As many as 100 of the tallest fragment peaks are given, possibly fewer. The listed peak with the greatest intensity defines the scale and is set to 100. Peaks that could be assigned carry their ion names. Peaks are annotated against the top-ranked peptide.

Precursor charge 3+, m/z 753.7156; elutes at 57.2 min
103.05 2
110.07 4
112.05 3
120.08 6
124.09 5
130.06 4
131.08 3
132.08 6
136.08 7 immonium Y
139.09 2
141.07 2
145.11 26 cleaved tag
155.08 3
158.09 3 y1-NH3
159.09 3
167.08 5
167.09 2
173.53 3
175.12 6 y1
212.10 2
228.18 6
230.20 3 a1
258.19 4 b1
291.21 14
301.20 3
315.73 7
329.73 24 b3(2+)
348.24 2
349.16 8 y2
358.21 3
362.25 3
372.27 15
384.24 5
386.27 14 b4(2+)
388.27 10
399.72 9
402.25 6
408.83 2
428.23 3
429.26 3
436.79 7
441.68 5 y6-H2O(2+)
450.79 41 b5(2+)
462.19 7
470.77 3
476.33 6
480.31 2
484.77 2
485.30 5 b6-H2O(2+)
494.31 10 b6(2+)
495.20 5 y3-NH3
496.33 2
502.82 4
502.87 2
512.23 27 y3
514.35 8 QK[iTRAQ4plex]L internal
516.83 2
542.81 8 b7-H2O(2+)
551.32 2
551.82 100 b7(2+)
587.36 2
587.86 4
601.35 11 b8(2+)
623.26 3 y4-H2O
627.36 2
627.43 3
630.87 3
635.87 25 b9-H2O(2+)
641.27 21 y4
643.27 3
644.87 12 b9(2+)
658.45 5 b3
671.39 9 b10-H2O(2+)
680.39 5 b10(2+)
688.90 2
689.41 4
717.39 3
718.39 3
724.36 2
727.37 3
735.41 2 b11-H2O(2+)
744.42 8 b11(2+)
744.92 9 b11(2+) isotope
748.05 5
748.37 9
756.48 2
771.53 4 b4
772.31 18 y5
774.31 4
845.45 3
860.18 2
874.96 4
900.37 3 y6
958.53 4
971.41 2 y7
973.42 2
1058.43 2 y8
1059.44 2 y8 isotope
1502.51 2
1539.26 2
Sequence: [iTRAQ4plex]-IQK[iTRAQ4plex]LESDVSAQMEYC[Propionamide]R
Confidence: highly likely
Other candidates: none
Molecular formula: C90[13C]6H159N25[15N]2O31S2; Calculated mass: 2258.1279 Da; Mass error: -1.3 ppm; Explained intensity: 63%; Backbone bonds with an ion: 14 of 15; Protein: Fibrinogen beta chain (FGB, P02675); Residues: 209-224; Protein's organism: Homo sapiens

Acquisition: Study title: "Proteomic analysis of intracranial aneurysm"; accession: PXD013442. Source organism: Homo sapiens. Experimental condition: material: brain vessel tissue; groups in itraq mix: control and three intracranial aneurysm subgroups (pooled). For digestion, trypsin was used. Instrument = LTQ Orbitrap; fragmentation = HCD.